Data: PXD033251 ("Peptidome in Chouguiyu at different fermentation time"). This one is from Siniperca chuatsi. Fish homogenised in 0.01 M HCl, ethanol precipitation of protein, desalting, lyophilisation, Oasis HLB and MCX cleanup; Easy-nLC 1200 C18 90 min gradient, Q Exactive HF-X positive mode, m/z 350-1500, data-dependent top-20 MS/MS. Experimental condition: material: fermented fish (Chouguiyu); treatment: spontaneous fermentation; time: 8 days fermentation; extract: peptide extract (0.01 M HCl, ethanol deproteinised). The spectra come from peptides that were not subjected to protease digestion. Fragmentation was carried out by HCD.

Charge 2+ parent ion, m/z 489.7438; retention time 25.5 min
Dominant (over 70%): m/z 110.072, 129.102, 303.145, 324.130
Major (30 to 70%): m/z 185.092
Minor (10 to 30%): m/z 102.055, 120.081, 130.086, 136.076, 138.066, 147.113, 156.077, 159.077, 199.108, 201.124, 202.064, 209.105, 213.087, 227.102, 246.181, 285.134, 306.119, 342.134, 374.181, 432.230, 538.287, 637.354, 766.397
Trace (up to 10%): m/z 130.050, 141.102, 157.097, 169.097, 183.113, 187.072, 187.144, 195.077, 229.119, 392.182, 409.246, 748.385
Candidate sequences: {"DPEVEYVK": "99%"}
Elemental formula: C44H67N9O16
Precursor error: +2.5 ppm
Share of listed intensity explained: 42%
Backbone bonds with an ion: 7 of 7
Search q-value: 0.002
Observed mass: 977.473 Da
Explained peaks:
| m/z | ion |
|---|---|
| 102.055 | imm(E) |
| 129.102 | y1-18 |
| 130.086 | y1-17 |
| 136.076 | imm(Y) |
| 147.113 | y1 |
| 185.092 | a2 |
| 195.077 | b2-18 |
| 213.087 | b2 |
| 246.181 | y2 |
| 342.134 | b3 |
| 392.182 | VEY internal |
| 409.246 | y3 |
| 432.230 | y7^2 |
| 538.287 | y4 |
| 637.354 | y5 |
| 748.385 | y6-18 |
| 766.397 | y6 |